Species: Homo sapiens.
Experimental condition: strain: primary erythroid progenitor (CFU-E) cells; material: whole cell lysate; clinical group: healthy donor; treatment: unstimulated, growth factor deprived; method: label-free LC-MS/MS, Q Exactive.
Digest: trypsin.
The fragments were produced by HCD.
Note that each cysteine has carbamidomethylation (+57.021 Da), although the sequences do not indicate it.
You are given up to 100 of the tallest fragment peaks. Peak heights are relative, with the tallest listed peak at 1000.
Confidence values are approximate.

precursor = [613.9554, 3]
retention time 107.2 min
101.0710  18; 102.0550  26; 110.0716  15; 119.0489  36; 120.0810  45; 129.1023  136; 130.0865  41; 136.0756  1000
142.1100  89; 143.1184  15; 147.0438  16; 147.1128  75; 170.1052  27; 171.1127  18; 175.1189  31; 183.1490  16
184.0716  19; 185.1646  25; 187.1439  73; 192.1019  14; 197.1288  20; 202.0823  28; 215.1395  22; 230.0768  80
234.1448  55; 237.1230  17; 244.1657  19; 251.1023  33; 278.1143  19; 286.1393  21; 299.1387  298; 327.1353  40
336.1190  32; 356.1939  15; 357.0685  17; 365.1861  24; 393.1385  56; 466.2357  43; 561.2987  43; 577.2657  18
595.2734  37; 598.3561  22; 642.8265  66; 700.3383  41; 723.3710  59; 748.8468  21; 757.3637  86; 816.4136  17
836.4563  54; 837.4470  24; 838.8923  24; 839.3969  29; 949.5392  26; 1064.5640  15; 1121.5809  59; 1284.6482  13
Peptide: YYNDYGDIIKETMSK
Confidence: 99%
Molecular formula: C82H122N18O28S
Share of listed intensity explained: 80%
Backbone bonds with an ion: 14 of 14
From protein: Cohesin subunit SA-2 (STAG2, Q8N3U4)
Position in protein: 892-906
Taxon: Homo sapiens
Peak annotations: y1 147.1128, y2 234.1448, y3 365.1861, y4 466.2357, y5 595.2734, y6 723.3710, y7 836.4563, y8 949.5392, y9 1064.5640, y10 1121.5809, y10²⁺ 561.2987, y11 1284.6482, y11²⁺ 642.8265, y12²⁺ 700.3383, y13²⁺ 757.3637, y14²⁺ 838.8923, b2 327.1353, y1-H2O 129.1023, y1-NH3 130.0865, y5-H2O 577.2657, y13-NH3²⁺ 748.8468, a2 299.1387, int. ND-CO 202.0823, int. ND 230.0768, int. YN 278.1143, int. GDI 286.1393, int. DYG 336.1190, int. YND 393.1385, imm(E) 102.0550, imm(Y) 136.0756, y14²⁺ isotope 839.3969